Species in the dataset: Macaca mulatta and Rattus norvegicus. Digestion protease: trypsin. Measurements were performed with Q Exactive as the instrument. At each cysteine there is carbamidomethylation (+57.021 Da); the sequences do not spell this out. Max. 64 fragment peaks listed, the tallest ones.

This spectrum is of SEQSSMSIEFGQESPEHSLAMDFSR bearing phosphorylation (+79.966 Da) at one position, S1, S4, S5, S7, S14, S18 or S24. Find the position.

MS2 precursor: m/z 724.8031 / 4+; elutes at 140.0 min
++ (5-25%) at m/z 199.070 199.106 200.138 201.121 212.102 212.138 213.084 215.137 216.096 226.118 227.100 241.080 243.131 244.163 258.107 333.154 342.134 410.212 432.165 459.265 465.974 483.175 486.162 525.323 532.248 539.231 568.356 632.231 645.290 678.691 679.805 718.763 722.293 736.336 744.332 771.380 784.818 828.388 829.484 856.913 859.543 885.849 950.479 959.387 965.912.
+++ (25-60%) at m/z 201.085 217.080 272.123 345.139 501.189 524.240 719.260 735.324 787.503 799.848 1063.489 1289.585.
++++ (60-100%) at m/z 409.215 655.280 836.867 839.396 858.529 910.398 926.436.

The modified site is S14, giving SEQSSMSIEFGQES[+79.9663]PEHSLAMDFSR. y8+ at 926.436, y9+ at 1063.489 and y11+ at 1289.585 can be explained by S14 but not by S18. Fits S14, not S7: y15++ at 885.849 and y16++ at 959.387. The evidence from y15++ at 885.849 and y16++ at 959.387 fits S14 and not S5.

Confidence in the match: confident, 99%
Ions assigned: 409.22 is y3+; 524.24 is y4+; 655.28 is y5+; 839.40 is y7+; 926.44 is y8+; 1063.49 is y9+; 532.25 is y9++; 1289.59 is y11+; 645.29 is y11++; 885.85 is y15++; 959.39 is y16++; 217.08 is b2+; 345.14 is b3+; 432.17 is b4+; 679.81 is y12-H3PO4++; 744.33 is y13-H3PO4++; 836.87 is y15-H3PO4++; 910.40 is y16-H3PO4++; 199.07 is b2-H2O+; 501.19 is b5-H2O+; 632.23 is b6-H2O+; 719.26 is b7-H2O+; 199.11 is internal PE-CO; 201.12 is internal SI; 215.14 is internal IE-CO; 216.10 is internal QS; 227.10 is internal PE; 243.13 is internal IE; 258.11 is internal EQ; 333.15 is internal FGQ